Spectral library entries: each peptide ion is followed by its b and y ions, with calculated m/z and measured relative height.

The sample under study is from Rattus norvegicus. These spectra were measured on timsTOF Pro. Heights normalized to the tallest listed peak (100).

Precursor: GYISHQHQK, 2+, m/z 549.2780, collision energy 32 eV
412.230	100	y3
421.208	80	b4
540.289	85	y4
686.326	63	b6
764.380	61	y6
823.385	36	b7
877.464	65	y7

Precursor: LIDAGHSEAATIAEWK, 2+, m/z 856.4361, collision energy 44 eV
333.192	27	y2
342.202	25	b3
462.235	22	y3
470.261	5	b5
533.272	23	y4
607.320	100	b6
694.352	27	b7
747.404	22	y6
818.441	8	y7
823.394	22	b8
889.478	29	y8
894.432	32	b9
965.469	25	b10
1066.516	35	b11
1179.600	11	b12
1379.680	4	b14

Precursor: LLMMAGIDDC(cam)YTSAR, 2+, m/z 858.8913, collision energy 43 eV
227.175	86	b2
333.188	90	y3
358.216	95	b3
434.236	36	y4
489.256	30	b4
560.294	29	b5
597.299	33	y5
617.315	40	b6
730.399	23	b7
757.330	52	y6
872.357	38	y7
987.384	100	y8
1100.468	35	y9
1157.489	93	y10
1228.526	59	y11
1283.547	7	b11
1359.567	17	y12
1384.595	14	b12
1490.607	20	y13

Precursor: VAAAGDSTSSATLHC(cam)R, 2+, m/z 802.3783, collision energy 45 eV
242.150	9	b3
335.150	65	y2
472.209	53	y3
485.235	76	b6
572.267	68	b7
585.293	55	y4
673.315	46	b8
686.340	52	y5
757.377	66	y6
760.347	35	b9
844.409	57	y7
847.379	47	b10
918.416	36	b11
931.441	35	y8
1032.489	100	y9
1119.521	52	y10
1132.548	48	b13
1234.548	15	y11
1269.607	34	b14
1291.570	38	y12
1362.607	28	y13
1433.644	7	y14
1504.681	35	y15

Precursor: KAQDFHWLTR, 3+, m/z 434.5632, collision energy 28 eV
276.167	42	y2
356.698	67	y5^2
389.251	70	y3
430.232	48	y6^2
443.225	28	b4
487.746	36	y7^2
513.761	56	b8^2
551.775	43	y8^2
575.330	77	y4
587.294	100	y9^2
590.293	49	b5
712.389	52	y5
727.352	27	b6
859.457	36	y6
974.484	11	y7
1102.543	13	y8

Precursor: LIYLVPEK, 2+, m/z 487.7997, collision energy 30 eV
227.175	15	b2
373.208	100	y3
472.277	22	y4
503.323	25	b4
585.361	26	y5
748.424	67	y6
861.508	21	y7

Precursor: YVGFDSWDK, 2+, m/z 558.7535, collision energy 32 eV
320.160	85	b3
448.219	47	y3
535.251	51	y4
650.278	39	y5
797.346	23	y6
854.368	100	y7
855.367	62	b7
953.436	31	y8

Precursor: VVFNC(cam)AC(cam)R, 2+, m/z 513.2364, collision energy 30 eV
406.187	39	y3
566.217	59	y4
680.260	80	y5
827.329	100	y6
926.397	30	y7